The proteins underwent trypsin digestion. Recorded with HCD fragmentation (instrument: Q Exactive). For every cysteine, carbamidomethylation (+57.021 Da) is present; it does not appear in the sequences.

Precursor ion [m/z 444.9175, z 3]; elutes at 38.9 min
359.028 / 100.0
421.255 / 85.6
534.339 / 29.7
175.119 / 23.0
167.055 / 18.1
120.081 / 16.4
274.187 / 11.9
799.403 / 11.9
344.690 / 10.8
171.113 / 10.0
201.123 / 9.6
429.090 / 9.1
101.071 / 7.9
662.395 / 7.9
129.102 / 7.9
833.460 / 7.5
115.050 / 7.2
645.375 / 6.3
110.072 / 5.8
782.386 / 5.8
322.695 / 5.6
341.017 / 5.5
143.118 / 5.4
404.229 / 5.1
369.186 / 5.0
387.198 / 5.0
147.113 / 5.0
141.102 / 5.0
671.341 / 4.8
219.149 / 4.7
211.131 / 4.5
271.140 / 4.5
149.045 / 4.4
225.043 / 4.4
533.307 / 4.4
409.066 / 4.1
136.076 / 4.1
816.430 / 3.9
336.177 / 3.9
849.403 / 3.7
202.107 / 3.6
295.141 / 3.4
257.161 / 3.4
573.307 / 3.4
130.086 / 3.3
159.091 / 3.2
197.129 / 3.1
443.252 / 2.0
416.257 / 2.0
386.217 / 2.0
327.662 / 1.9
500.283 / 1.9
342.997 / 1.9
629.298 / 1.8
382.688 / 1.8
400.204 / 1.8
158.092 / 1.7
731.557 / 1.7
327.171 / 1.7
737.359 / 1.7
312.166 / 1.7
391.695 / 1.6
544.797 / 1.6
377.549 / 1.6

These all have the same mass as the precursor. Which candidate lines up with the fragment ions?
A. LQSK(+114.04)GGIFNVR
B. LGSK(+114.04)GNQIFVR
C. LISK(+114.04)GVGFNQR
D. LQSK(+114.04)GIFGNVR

B, peptide LGSK(+114.04)GNQIFVR. Ion types: b and y; matched: 2 for A, 13 for B, 1 for C and 2 for D.

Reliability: 99%
Fragment assignments:
ion	m/z
y_1	175.12
y_2	274.19
y_3	421.26
y_3 2+	211.13
y_4	534.34
y_5	662.40
y_7	833.46
b_2	171.11
b_4	500.28
b_6	671.34
b_6 2+	336.18
b_7	799.40
b_7 2+	400.20
y_1-NH3	158.09
y_2-NH3	257.16
y_3-NH3	404.23
y_5-NH3	645.38
y_7-NH3	816.43
y_9-NH3 2+	573.31
b_6-H2O 2+	327.17
b_6-NH3 2+	327.66
b_7-NH3	782.39
b_7-NH3 2+	391.70
a_2	143.12
internal-GSK(+114.04)-H2O	369.19
internal-GSK(+114.04)	387.20
imm(Q)	101.07
imm(F)	120.08